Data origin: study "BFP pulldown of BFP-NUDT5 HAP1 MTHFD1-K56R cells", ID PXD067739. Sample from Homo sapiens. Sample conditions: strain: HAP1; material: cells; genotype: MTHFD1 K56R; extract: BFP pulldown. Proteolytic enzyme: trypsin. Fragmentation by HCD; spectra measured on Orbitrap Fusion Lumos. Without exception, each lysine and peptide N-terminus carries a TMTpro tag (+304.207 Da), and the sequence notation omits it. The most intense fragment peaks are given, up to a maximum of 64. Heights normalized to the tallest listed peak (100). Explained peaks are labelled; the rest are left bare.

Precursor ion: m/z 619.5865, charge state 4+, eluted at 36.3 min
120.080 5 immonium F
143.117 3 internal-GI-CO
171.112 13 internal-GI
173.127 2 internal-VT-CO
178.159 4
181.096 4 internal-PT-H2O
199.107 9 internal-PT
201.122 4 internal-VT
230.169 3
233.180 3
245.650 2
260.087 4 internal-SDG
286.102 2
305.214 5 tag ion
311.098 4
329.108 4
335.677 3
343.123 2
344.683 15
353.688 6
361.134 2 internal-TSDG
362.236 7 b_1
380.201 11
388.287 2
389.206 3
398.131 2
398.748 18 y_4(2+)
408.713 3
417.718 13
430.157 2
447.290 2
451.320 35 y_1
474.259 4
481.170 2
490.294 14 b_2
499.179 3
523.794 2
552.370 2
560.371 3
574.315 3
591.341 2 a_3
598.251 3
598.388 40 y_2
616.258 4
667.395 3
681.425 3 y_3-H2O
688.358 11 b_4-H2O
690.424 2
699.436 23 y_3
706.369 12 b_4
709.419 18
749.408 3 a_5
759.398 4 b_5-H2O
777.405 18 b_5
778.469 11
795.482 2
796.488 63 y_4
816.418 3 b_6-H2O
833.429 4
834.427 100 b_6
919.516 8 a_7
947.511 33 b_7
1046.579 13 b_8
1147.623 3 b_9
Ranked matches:
#1 GQESAGIVTSDGSSVPTFK (confidence 0.99)
Mods: only the fixed ones | Monoisotopic mass: 2474.3150 Da | Precursor error: +0.8 ppm | Bond coverage: 12 of 18 | Protein: Amidophosphoribosyltransferase (PPAT, Q06203) | Neutral mass: 2474.317 Da | Order not fixed by the main ion series: E3-S4, S10-V15